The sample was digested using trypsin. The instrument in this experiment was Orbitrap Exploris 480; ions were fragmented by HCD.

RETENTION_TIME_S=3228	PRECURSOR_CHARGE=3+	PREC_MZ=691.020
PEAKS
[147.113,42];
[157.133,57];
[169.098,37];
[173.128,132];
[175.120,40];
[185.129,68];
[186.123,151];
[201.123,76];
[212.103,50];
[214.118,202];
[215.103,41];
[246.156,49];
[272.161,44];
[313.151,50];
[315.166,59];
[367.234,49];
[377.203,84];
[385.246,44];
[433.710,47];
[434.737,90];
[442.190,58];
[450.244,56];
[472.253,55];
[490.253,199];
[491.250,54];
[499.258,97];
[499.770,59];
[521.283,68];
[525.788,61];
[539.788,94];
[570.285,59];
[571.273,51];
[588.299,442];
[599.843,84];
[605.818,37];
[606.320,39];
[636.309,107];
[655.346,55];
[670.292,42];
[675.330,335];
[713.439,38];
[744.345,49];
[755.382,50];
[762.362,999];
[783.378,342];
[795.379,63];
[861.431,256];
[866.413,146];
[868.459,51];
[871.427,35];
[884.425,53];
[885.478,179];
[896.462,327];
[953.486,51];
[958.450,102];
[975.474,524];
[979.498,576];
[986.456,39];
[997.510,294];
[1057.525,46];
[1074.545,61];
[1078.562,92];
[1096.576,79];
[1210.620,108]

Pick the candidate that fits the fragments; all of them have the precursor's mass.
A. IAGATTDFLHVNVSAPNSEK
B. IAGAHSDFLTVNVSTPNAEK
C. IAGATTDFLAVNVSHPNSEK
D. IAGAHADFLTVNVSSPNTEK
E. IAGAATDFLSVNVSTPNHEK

D (IAGAHADFLTVNVSSPNTEK). Counting the matched b and y ions gives 3 for A, 4 for B, 3 for C, 21 for D and 3 for E.

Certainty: 99%
Assignments:
- 147.11: y1
- 157.13: a2
- 173.13: int. TV-CO
- 185.13: b2
- 186.12: int. VN-CO
- 201.12: int. TV
- 212.10: int. PN
- 214.12: int. VN
- 313.15: int. PNT
- 315.17: int. TVN
- 377.20: y3
- 442.19: int. PNTE
- 450.24: b5
- 490.25: b10-H2O^2
- 491.25: y4
- 499.26: b10^2
- 521.28: b6
- 539.79: b11-H2O^2
- 570.29: y5-H2O
- 571.27: y5-NH3
- 588.30: y5
- 605.82: b12^2
- 606.32: b12^2+i
- 636.31: b7
- 655.35: b13^2
- 675.33: y6
- 744.35: y7-H2O
- 755.38: a8
- 762.36: y7
- 783.38: b8
- 861.43: y8
- 871.43: y16-NH3^2
- 896.46: b9
- 958.45: y9-NH3
- 975.47: y9
- 997.51: b10
- 1057.53: y10-NH3
- 1074.55: y10
- 1078.56: b11-H2O
- 1096.58: b11
- 1210.62: b12